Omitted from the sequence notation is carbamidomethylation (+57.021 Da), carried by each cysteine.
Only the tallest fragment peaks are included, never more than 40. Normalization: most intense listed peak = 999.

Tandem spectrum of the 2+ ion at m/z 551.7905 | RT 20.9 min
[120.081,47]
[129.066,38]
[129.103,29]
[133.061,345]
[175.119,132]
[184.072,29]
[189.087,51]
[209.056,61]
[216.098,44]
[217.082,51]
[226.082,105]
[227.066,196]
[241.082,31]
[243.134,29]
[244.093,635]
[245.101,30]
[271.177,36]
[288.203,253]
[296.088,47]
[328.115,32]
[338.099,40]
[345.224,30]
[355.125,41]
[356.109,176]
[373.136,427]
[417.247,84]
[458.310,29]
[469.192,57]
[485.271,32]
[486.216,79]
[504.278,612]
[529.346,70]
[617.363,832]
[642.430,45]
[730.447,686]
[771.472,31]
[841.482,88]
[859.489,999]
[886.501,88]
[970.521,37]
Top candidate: DQELLSEIR [very high]
Mods: none | Elemental formula: C46H79N13O18 | Backbone bonds with an ion: 7 of 8 | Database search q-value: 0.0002 | Protein: Large-conductance mechanosensitive channel (mscL, Q9KLX9) | Residues: 119-127 | Organism: Vibrio cholerae | Measured neutral mass: 1101.566 Da | Order not fixed by the main ion series: D1-Q2
Interpreted peaks:
y1 +R: 175.119
y2 +I: 288.203
y3 +E: 417.247
y4 +S: 504.278
y5 +L: 617.363
y6 +L: 730.447
y7 +E: 859.489
b2 +DQ: 244.093
b3 +E: 373.136
b4 +L: 486.216
y2-NH3: 271.177
y7-H2O: 841.482
y8-NH3: 970.521
y8-H2O(2+): 485.271
b2-H2O: 226.082
b2-NH3: 227.066
b3-H2O: 355.125
b3-NH3: 356.109
b4-NH3: 469.192
a2: 216.098
internal SE-CO: 189.087
internal SE: 217.082
internal EL: 243.134

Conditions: Source organism: Vibrio cholerae O1 biovar El Tor str. N16961. Conditions of this sample: strain: N16961; material: membrane fraction; fraction: gel band 10. The protease here was trypsin. The spectra were recorded on Orbitrap Fusion Lumos.